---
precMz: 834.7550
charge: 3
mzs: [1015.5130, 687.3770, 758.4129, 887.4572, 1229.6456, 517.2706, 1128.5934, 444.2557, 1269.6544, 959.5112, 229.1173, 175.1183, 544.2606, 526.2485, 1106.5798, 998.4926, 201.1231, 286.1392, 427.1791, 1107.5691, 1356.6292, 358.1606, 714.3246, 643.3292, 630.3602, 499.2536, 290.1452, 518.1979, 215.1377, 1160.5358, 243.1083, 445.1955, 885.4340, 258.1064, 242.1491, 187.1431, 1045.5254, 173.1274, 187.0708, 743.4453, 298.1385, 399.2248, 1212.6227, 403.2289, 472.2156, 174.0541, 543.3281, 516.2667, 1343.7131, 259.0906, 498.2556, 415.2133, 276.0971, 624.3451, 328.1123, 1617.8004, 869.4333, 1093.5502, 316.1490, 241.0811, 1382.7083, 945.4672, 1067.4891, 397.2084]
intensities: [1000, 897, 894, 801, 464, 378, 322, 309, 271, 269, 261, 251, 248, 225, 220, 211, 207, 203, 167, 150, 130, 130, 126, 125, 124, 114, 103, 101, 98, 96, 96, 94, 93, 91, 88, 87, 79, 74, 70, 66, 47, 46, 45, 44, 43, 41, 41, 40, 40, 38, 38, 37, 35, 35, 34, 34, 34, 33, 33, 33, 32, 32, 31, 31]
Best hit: VEESVVNQGW(diox)ITLQEAGINLDR [high, 85%]
Modified residues: dioxidation on W10; Chemical formula: C107H172N30O39; Calculated mass: 2501.2398 Da; Precursor mass error: +1.3 ppm; Cleavages seen: 17 of 21; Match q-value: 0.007; Protein match: Bifunctional ligase/repressor BirA (birA, P06709); Residues: 214-235; Species: Escherichia coli; Observed mass: 2501.243 Da; Residues the ladder does not order: V1-E2, N7-Q8, G9-I11
Assigned peaks: 175.12 [y1], 187.14 [internal IT-28], 201.12 [a2], 215.14 [internal IT], 229.12 [b2], 241.08 [internal EE-18], 242.15 [internal LQ], 243.11 [internal NQ], 258.11 [internal QE], 259.09 [internal EE], 276.10 [internal GW(diox)], 290.15 [y2], 298.14 [internal ESV-18], 316.15 [internal ESV], 358.16 [b3], 403.23 [y3], 427.18 [b4-18], 445.20 [b4], 516.27 [a5], 517.27 [y4], 518.20 [internal NQGW(diox)], 526.25 [b5-18], 544.26 [b5], 630.36 [y5], 643.33 [b6], 687.38 [y6], 758.41 [y7], 885.43 [b8], 887.46 [y8], 998.49 [y9-17], 1015.51 [y9], 1128.59 [y10], 1212.62 [y11-17], 1229.65 [y11], 1356.63 [b12-18]

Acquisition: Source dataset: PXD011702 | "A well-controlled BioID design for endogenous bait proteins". The origin of the sample is Homo sapiens. Proteins were cut into peptides with trypsin. Spectrometer: Q Exactive. Where isotope peaks gave a fragment's charge, it was converted to its singly charged m/z.